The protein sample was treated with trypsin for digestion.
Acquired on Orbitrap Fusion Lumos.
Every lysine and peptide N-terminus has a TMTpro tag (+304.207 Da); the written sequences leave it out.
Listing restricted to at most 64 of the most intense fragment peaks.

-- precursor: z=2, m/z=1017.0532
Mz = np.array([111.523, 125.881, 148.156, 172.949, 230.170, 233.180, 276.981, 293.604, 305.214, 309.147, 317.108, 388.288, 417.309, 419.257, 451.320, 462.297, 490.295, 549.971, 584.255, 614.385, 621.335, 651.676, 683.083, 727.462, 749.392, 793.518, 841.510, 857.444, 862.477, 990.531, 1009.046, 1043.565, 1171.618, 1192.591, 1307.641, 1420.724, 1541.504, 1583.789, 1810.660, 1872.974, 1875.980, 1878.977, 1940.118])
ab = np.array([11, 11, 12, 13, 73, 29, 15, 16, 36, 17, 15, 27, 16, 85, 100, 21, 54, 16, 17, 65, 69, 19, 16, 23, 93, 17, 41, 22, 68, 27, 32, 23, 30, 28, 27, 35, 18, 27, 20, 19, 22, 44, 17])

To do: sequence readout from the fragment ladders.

The precursor sits at m/z 1017.0532 with charge 2+, so the neutral mass is 2032.092 Da.

y-ion series, C-terminus onward, starting at 19.018 (water plus a proton):
y1 451.320: +432.302 = K(+304.21)
y2 614.385: +163.065 = Y
y3 727.462: +113.077 = L/I
y4 841.510: +114.048 = N
y6 1043.565: +202.055 = possibly D + S
y7 1171.618: +128.053 = Q
The gap from the last y ion to the whole peptide (MH+) is 861.48, which corresponds to a gap, left open

b ladder from the N-terminus, baseline proton = 1.007:
b1 419.257: +418.250 = N with the terminal +304.21
b2 490.295: +71.038 = A
b3 621.335: +131.040 = M
b4 749.392: +128.057 = Q
b5 862.477: +113.085 = L/I
b6 990.531: +128.054 = Q
b8 1192.591: +202.060 = possibly A + M, or C + V, or D + S

Combined: NAMQLQ<gap 202.060>NLYK. These steps give only the mass of each gap. Mass does not tell L from I, so L stands for either.

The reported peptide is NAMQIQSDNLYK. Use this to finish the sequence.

The gap of 202.060 is SD, calculated 202.059.
Peptide mass: 2032.091 Da (calculated).

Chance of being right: 99%
Labelled peaks:
451.32	y1
749.39	b4
419.26	b1
621.34	b3
862.48	b5
614.39	y2
490.30	b2
841.51	y4
305.21	intact tag
1171.62	y7
1192.59	b8
990.53	b6
727.46	y3
1043.57	y6
462.30	a2
317.11	internal-SDN